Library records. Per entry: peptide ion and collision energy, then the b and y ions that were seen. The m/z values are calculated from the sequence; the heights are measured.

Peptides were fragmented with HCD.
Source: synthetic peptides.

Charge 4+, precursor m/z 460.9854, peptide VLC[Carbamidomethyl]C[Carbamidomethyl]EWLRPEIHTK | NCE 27
Peak: 147.113 / 70 = y1
Peak: 213.160 / 183 = b2
Peak: 248.160 / 108 = y2
Peak: 373.190 / 24 = b3
Peak: 385.219 / 25 = y3
Peak: 440.754 / 90 = y7^2
Peak: 490.250 / 83 = y11^3
Peak: 497.296 / 208 = y8^2
Peak: 498.303 / 36 = y4
Peak: 543.594 / 999 = y12^3
Peak: 581.289 / 130 = y13^3
Peak: 590.335 / 345 = y9^2
Peak: 654.857 / 328 = y10^2
Peak: 724.399 / 42 = y6
Peak: 734.872 / 490 = y11^2
Peak: 814.887 / 272 = y12^2

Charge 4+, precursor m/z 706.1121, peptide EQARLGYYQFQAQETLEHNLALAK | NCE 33
Peak: 147.113 / 413 = y1
Peak: 218.150 / 592 = y2
Peak: 258.108 / 217 = b2
Peak: 299.171 / 38 = y8^3
Peak: 329.146 / 92 = b3
Peak: 331.234 / 332 = y3
Peak: 383.732 / 74 = y7^2
Peak: 402.271 / 289 = y4
Peak: 409.711 / 67 = b7^2
Peak: 448.253 / 60 = y8^2
Peak: 485.247 / 85 = b4
Peak: 491.243 / 99 = b8^2
Peak: 504.795 / 82 = y9^2
Peak: 515.355 / 117 = y5
Peak: 555.319 / 133 = y10^2
Peak: 598.331 / 66 = b5
Peak: 619.841 / 256 = y11^2
Peak: 628.807 / 69 = b10^2
Peak: 629.398 / 223 = y6
Peak: 655.352 / 185 = b6
Peak: 683.870 / 215 = y12^2
Peak: 692.836 / 50 = b11^2
Peak: 719.388 / 999 = y13^2
Peak: 728.354 / 27 = b12^2
Peak: 766.457 / 369 = y7
Peak: 783.418 / 365 = y14^2
Peak: 818.416 / 789 = b7
Peak: 855.447 / 100 = y22^3
Peak: 856.952 / 569 = y15^2
Peak: 895.500 / 330 = y8
Peak: 920.981 / 71 = y16^2
Peak: 981.479 / 517 = b8
Peak: 1002.513 / 36 = y17^2
Peak: 1008.584 / 173 = y9
Peak: 1109.537 / 431 = b9
Peak: 1210.585 / 49 = b20^2
Peak: 1238.674 / 265 = y11
Peak: 1256.606 / 85 = b10
Peak: 1366.733 / 85 = y12
Peak: 1437.770 / 135 = y13

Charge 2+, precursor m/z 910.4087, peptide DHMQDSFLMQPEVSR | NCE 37
Peak: 175.119 / 98 = y1
Peak: 253.093 / 999 = b2
Peak: 262.151 / 44 = y2
Peak: 361.219 / 79 = y3
Peak: 384.134 / 301 = b3
Peak: 512.192 / 76 = b4
Peak: 587.315 / 248 = y5
Peak: 627.219 / 60 = b5
Peak: 714.251 / 48 = b6
Peak: 715.373 / 88 = y6
Peak: 846.414 / 186 = y7
Peak: 861.320 / 29 = b7
Peak: 959.498 / 150 = y8
Peak: 974.404 / 44 = b8
Peak: 1105.444 / 9 = b9
Peak: 1106.566 / 85 = y9
Peak: 1193.598 / 214 = y10
Peak: 1308.625 / 155 = y11
Peak: 1436.684 / 111 = y12
Peak: 1567.724 / 98 = y13